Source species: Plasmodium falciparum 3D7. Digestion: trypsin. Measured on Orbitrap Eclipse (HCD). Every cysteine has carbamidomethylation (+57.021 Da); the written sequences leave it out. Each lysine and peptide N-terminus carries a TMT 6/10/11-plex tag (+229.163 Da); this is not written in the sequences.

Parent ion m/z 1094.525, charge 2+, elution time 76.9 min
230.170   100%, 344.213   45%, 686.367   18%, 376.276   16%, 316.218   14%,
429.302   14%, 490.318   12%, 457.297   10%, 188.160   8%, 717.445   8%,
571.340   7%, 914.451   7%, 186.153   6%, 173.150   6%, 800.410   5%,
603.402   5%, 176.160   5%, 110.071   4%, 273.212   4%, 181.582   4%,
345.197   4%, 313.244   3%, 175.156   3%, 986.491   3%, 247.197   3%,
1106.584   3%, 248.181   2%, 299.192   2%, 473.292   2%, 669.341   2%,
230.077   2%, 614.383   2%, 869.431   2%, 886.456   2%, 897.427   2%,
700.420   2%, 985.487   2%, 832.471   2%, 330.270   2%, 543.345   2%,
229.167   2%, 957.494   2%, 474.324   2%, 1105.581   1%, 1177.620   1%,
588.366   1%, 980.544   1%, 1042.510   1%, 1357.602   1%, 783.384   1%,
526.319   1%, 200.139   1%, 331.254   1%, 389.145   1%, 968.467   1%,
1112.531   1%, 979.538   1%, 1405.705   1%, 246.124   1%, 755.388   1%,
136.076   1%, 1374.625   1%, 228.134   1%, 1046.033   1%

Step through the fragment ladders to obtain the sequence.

Precursor m/z 1094.525, charge 2+, neutral mass 2187.035 Da.

y ions, from the C-terminus, starting at water plus a proton (19.018):
y1 376.276: +357.258 = K(+229.16)
y2 490.318: +114.042 = N
y3 603.402: +113.084 = L/I
y4 717.445: +114.043 = N
y5 832.471: +115.026 = D
y6 979.538: +147.067 = F
Between the last y ion and the whole peptide (MH+): 1208.50 = residues left unassigned

b ladder as read from the N-terminus, with a proton (1.007) as the base:
b1 344.213: +343.206 = N with the terminal +229.16
b2 457.297: +113.084 = L/I
b3 571.340: +114.043 = N
b4 686.367: +115.027 = D
b5 800.410: +114.043 = N
b6 914.451: +114.041 = N
b7 985.487: +71.036 = A
b8 1042.510: +57.023 = G

From b 1042.510, y 979.538 and the neutral mass: 167.00 = S(+79.97)

The peptide in the match is NINDNNAGS[Phospho]FDNLNK, at 2187.036 Da by calculation. Caveat: nothing in these steps tells L from I.

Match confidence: confident, 99%
Assigned peaks:
- 376.276: y1+
- 490.318: y2+
- 603.402: y3+
- 717.445: y4+
- 832.471: y5+
- 979.538: y6+
- 344.213: b1+
- 457.297: b2+
- 571.340: b3+
- 686.367: b4+
- 800.410: b5+
- 914.451: b6+
- 985.487: b7+
- 1042.510: b8+
- 473.292: y2-NH3+
- 700.420: y4-NH3+
- 1105.581: y8-H3PO4+
- 669.341: b4-NH3+
- 783.384: b5-NH3+
- 897.427: b6-NH3+
- 968.467: b7-NH3+
- 316.218: a1+
- 429.302: a2+
- 543.345: a3+
- 886.456: a6+
- 957.494: a7+
- 200.139: internal IN-CO
- 228.134: internal IN
- 230.077: internal ND
- 230.170: whole tag
- 980.544: y6+ iso1